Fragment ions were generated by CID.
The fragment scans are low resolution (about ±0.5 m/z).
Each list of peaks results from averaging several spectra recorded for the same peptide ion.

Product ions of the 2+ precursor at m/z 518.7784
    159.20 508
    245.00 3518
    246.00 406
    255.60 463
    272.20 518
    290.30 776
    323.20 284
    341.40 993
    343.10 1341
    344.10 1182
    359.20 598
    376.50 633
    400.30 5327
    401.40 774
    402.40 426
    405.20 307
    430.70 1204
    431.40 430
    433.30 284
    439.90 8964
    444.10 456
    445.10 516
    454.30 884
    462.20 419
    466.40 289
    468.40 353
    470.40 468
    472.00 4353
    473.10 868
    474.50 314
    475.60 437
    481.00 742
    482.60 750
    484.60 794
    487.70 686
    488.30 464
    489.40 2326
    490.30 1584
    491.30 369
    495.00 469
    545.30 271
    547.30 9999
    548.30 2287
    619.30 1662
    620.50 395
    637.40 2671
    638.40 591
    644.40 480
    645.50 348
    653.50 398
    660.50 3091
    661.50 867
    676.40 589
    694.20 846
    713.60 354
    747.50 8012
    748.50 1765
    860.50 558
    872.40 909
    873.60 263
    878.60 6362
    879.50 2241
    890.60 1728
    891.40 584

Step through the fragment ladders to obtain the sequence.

The neutral mass is 1035.542 Da for the 2+ precursor at m/z 518.7784.

The y series goes from the C-terminus, and its starting value is water plus a proton (19.018):
y? 343.10: +324.08 = a stretch that the mass alone does not identify
y? 400.30: +57.20 = G
y? 547.30: +147.00 = F
y? 660.50: +113.20 = L/I
y? 747.50: +87.00 = S
y? 878.60: +131.10 = M
Whole peptide (MH+) minus the last y ion: 157.95 = a gap (could be A + S, or G + T, in either order)

From the N-terminus, the b series, with one proton (1.007) as its origin:
b2 159.20: +158.19 = a gap (could be A + S, or G + T, in either order)
b3 290.30: +131.10 = M
b? 637.40: +347.10 = a stretch that the mass alone does not identify
b? 694.20: +56.80 = G
b? 890.60: +196.40 = a gap (could be P + V, in either order)
Subtracting water and the last b ion from MH+: 127.94 = K/Q

Partial sequence: <gap 158.19>MSLFG<gap 196.40>(K/Q). L is written for L/I.

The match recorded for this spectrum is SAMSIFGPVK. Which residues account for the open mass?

SA accounts for the 158.19 gap (calc. 158.069).
PV accounts for the 196.40 gap (calc. 196.121).
Whole peptide: calculated 1035.542 Da, measured 1035.542.

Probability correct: 0.99
Assignments:
159.20 b(2)
272.20 b(3)-H2O
290.30 b(3)
343.10 y(3)
359.20 b(4)-H2O
400.30 y(4)
401.40 y(4) 13C
439.90 y(8)++
547.30 y(5)
548.30 y(5) 13C
619.30 b(6)-H2O
637.40 b(6)
638.40 b(6) 13C
660.50 y(6)
661.50 y(6) 13C
676.40 b(7)-H2O
694.20 b(7)
747.50 y(7)
748.50 y(7) 13C
860.50 y(8)-H2O
872.40 b(9)-H2O
873.60 b(9)-H2O 13C
878.60 y(8)
879.50 y(8) 13C
890.60 b(9)
891.40 b(9) 13C